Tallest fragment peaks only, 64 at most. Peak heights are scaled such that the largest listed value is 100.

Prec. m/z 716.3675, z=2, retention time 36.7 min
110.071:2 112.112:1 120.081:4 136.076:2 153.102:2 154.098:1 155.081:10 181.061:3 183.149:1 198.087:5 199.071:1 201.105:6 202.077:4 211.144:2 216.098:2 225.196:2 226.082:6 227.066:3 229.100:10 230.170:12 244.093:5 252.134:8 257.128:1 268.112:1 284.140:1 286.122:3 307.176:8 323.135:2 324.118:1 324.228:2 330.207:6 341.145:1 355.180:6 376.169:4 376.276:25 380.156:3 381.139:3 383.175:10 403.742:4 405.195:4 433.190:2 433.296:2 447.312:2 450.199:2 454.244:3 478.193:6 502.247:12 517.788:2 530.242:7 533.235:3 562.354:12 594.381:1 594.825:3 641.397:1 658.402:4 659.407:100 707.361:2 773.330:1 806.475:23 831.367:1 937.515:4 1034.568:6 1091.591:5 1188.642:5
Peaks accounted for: 376.276 y1 +K(tmt), 562.354 y2 +W, 659.407 y3 +P, 806.475 y4 +F, 937.515 y5 +M, 1034.568 y6 +P, 517.788 y6^2+, 1091.591 y7 +G, 1188.642 y8 +P, 594.825 y8^2+, 244.093 b2 +QD, 341.145 b3 +P, 773.330 b7, 641.397 y3-H2O, 226.082 b2-H2O, 227.066 b2-NH3, 323.135 b3-H2O, 324.118 b3-NH3, 380.156 b4-H2O, 381.139 b4-NH3, 478.193 b5-NH3, 216.098 a2, 707.361 p-H2O^2+, 155.081 internal-PG, 201.105 internal-PM-CO, 229.100 internal-PM, 252.134 internal-PGP, 284.140 internal-PW, 286.122 internal-GPM, 376.169 internal-PMF, 383.175 internal-PGPM, 433.190 internal-GPMF, 530.242 internal-PGPMF, 120.081 imm F, 230.170 tag ion
Proposed sequence: QDPGPMFPWK(tmt) (prob. 0.99)
Modifications: a TMT 6/10/11-plex tag on K10
Calculated monoisotopic mass: 1430.7219 Da
Precursor mass error: -1.0 ppm
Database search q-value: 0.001
Measured neutral mass: 1430.720 Da
Order not fixed by the main ion series: Q1-D2

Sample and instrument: This sample is of Chryseobacterium sp. P567 origin. The digestion used trypsin. Tandem mass spectra were obtained on Orbitrap Exploris 480 by means of HCD fragmentation.